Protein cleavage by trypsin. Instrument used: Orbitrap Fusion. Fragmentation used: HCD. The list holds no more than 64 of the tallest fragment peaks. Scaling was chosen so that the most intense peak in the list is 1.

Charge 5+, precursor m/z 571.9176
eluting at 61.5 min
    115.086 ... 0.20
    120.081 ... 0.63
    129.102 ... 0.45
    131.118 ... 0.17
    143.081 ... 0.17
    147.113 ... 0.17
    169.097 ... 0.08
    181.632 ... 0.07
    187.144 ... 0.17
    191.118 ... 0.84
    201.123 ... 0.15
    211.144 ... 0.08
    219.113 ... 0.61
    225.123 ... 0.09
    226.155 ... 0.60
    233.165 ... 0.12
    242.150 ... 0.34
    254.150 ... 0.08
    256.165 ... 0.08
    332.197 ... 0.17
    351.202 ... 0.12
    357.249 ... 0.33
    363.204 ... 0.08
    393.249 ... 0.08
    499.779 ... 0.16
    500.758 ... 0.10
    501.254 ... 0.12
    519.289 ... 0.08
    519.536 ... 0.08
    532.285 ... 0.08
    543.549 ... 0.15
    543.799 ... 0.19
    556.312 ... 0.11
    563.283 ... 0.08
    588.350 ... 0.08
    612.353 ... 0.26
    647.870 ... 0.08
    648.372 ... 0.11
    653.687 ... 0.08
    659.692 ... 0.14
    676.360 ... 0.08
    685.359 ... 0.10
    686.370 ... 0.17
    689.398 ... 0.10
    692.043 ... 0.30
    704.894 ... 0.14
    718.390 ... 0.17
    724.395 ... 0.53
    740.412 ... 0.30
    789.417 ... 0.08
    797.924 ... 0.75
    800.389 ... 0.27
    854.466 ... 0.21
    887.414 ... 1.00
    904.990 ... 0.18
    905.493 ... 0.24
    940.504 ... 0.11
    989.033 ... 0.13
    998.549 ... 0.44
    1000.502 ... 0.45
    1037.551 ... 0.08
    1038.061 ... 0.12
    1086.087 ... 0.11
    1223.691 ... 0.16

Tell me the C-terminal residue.
It is lysine (K).

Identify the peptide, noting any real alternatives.
AFLQPKPPPATIDANAPKPTGEKEPLK
Reliability: 99%

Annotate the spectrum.
191.118	a2+
797.924	y15++
120.081	Imm-F
219.113	b2+
226.155	internal PK
724.395	b14++
129.102	y1-H2O+
998.549	y9+
242.150	internal LQ
357.249	y3+
692.043	y20+++
740.412	y14++
612.353	y11++
905.493	y17++ M+1
854.466	y16++
904.990	y17++
332.197	b3+
147.113	y1+
499.779	y9++
1223.691	y11+
659.692	y19+++
704.894	y13++
989.033	y19++
1086.087	y21++
648.372	y12++ M+1
940.504	y18++
588.350	internal PKPPPA
532.285	y15+++
211.144	internal PL
647.870	y12++
169.097	internal PA
789.417	y15-NH3++
363.204	internal PPPA